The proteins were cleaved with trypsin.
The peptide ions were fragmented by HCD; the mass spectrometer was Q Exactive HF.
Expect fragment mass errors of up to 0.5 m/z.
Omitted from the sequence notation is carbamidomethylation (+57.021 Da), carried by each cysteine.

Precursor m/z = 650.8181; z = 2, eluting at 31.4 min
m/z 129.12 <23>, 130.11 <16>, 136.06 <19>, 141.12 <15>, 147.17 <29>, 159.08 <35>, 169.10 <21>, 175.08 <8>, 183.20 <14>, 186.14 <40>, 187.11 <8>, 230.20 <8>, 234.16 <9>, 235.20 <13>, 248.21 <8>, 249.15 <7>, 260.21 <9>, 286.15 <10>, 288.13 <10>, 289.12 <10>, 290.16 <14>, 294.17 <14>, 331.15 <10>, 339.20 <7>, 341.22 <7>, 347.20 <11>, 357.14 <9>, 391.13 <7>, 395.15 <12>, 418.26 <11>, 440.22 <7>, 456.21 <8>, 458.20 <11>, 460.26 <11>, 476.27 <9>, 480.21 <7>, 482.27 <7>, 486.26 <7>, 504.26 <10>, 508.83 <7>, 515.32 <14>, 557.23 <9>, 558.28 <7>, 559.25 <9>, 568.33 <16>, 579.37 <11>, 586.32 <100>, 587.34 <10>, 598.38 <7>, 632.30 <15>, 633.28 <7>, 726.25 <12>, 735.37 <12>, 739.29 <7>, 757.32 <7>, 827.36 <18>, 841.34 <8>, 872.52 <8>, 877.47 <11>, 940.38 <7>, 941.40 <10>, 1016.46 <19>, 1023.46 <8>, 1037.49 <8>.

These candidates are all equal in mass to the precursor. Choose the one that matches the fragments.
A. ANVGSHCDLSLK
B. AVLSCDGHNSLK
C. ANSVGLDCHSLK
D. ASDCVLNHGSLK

Option A.

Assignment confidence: 99%
Interpreted peaks: 129.12 [y1-H2O], 147.17 [y1], 169.10 [b2-NH3], 186.14 [b2], 260.21 [y2], 347.20 [y3], 460.26 [y4], 480.21 [y8++], 508.83 [y9++], 726.25 [b7], 735.37 [y6], 841.34 [b8], 872.52 [y7], 941.40 [y8-H2O], 1016.46 [y9], 1023.46 [b10-H2O]